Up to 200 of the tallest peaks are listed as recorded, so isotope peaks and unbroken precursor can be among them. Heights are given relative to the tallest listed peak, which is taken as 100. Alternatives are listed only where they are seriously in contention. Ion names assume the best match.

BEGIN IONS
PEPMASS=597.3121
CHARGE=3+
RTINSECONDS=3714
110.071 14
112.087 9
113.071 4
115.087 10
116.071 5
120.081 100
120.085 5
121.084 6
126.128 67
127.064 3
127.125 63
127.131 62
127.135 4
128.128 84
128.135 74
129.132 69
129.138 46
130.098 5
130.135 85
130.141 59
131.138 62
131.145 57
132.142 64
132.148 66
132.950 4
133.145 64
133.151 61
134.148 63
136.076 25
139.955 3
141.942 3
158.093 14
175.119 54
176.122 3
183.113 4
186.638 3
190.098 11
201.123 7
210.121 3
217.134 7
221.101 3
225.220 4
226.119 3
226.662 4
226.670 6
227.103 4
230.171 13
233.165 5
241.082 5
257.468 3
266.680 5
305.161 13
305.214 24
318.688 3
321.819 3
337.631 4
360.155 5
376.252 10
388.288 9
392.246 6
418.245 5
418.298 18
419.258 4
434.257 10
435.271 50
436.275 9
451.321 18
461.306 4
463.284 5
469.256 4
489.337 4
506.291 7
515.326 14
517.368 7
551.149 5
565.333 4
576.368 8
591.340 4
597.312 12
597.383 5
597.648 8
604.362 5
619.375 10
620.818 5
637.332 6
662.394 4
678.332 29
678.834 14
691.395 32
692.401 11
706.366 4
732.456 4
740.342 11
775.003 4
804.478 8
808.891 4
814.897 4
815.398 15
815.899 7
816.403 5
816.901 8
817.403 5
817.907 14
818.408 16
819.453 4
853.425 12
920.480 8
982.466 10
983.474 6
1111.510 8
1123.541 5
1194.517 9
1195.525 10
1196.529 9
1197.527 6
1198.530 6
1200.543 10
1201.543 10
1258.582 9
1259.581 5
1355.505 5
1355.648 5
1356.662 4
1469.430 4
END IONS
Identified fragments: [(175.119, "y1 +R"), (435.271, "y3 +LF"), (637.332, "y5 +SD"), (740.342, "y6 +C"), (853.425, "y7 +L"), (982.466, "y8 +E"), (1111.510, "y9 +E"), (1258.582, "y10 +F"), (376.252, "b1 +[TMTpro]-A"), (266.680, "b2(2+) +R"), (469.256, "b5(2+) +FEE"), (620.818, "b8(2+) +LCS"), (1355.648, "b9 +D"), (678.332, "b9(2+)"), (158.093, "y1-17"), (305.161, "y2-17"), (418.245, "y3-17"), (515.326, "b2-17"), (662.394, "b3-17"), (920.480, "b5-17"), (597.312, "precursor(3+)"), (112.087, "R-17 immonium"), (120.081, "F immonium"), (305.214, "intact tag"), (126.128, "tag reporter"), (127.125, "tag reporter"), (127.131, "tag reporter"), (127.135, "tag reporter"), (128.128, "tag reporter"), (128.135, "tag reporter"), (129.132, "tag reporter"), (129.138, "tag reporter"), (130.135, "tag reporter"), (130.141, "tag reporter"), (131.138, "tag reporter"), (131.145, "tag reporter"), (132.142, "tag reporter"), (132.148, "tag reporter"), (133.145, "tag reporter"), (133.151, "tag reporter"), (134.148, "tag reporter"), (121.084, "F immonium iso1"), (176.122, "y1 iso1"), (436.275, "y3 iso1"), (597.648, "precursor(3+) iso1"), (678.834, "b9(2+) iso1"), (983.474, "y8 iso1"), (1259.581, "y10 iso1"), (1356.662, "b9 iso1")]
Peptide: [TMTpro]-ARFEELCSDLFR [confident]
Calculated monoisotopic mass: 1788.9153 Da
Matched intensity: 74%
Backbone bonds with an ion: 10 of 11
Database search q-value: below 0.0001

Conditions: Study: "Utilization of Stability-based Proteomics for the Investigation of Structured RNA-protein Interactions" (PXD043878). Biological source: Homo sapiens. The sample: strain: LNCaP; material: nuclear lysate. Digestion protease: trypsin. Acquisition details: instrument Orbitrap Exploris 480, fragmentation HCD.